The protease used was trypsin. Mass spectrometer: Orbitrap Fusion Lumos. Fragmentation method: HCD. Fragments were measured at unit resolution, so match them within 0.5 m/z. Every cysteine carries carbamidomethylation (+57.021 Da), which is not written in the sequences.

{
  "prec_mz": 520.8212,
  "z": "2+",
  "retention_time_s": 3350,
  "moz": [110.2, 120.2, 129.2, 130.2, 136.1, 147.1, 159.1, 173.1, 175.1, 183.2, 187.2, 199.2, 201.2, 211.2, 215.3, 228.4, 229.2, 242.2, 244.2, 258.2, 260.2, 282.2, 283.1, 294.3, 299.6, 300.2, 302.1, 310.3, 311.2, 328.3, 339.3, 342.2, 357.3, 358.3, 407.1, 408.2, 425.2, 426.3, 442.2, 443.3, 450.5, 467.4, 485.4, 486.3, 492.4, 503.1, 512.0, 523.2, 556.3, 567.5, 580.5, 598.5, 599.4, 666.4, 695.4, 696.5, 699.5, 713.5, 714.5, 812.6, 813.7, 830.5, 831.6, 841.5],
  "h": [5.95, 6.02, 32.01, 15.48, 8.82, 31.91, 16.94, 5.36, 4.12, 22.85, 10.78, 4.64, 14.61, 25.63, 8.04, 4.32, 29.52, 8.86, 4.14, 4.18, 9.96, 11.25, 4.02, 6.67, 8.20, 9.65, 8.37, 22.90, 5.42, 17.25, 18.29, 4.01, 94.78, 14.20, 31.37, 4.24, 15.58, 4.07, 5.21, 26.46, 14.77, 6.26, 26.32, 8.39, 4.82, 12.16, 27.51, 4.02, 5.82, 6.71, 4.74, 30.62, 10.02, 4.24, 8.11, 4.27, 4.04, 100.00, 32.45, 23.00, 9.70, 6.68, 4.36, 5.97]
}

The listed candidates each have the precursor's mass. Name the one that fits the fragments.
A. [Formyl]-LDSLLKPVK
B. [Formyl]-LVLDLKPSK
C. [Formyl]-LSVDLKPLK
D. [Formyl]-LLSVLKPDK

The answer is C.

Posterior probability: 0.85
Fragment ions:
| m/z | ion |
|---|---|
| 129.2 | y1-H2O |
| 147.1 | y1 |
| 201.2 | a2 |
| 211.2 | b2-H2O |
| 229.2 | b2 |
| 242.2 | y2-H2O |
| 260.2 | y2 |
| 300.2 | a3 |
| 310.3 | b3-H2O |
| 328.3 | b3 |
| 339.3 | y3-H2O |
| 357.3 | y3 |
| 358.3 | y3 iso1 |
| 407.1 | y7++ |
| 425.2 | b4-H2O |
| 426.3 | b4-H2O iso1 |
| 443.3 | b4 |
| 450.5 | y8++ |
| 467.4 | y4-H2O |
| 485.4 | y4 |
| 486.3 | y4 iso1 |
| 512.0 | p-H2O++ |
| 556.3 | b5 |
| 580.5 | y5-H2O |
| 598.5 | y5 |
| 599.4 | y5 iso1 |
| 666.4 | b6-H2O |
| 713.5 | y6 |
| 714.5 | y6 iso1 |
| 812.6 | y7 |
| 813.7 | y7 iso1 |